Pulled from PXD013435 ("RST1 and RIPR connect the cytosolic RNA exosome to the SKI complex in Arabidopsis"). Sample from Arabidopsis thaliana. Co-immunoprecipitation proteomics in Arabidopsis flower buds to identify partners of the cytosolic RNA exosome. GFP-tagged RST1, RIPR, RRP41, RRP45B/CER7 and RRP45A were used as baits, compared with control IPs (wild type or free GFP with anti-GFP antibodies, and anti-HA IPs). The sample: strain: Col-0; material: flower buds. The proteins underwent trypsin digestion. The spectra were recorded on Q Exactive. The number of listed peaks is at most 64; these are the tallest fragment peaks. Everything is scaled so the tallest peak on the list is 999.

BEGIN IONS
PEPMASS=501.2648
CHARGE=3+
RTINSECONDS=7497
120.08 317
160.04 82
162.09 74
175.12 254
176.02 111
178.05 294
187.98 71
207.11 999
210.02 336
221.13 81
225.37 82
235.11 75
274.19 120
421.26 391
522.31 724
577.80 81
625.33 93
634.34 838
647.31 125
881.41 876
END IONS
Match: SFIRFDDVTFVR
Match confidence: high, 99%
Next best: none
Chemical formula: C70H104N18O19
Error: +0.0 ppm
Bond coverage: 7 of 11
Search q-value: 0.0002
Measured neutral mass: 1500.773 Da
Order not shown by the fragments: S1-F2, R4-D7
Fragment assignments: 175.12 = y1 | 274.19 = y2 | 421.26 = y3 | 522.31 = y4 | 577.80 = y9^2 | 634.34 = y10^2 | 235.11 = b2 | 881.41 = b7 | 207.11 = a2 | 120.08 = imm F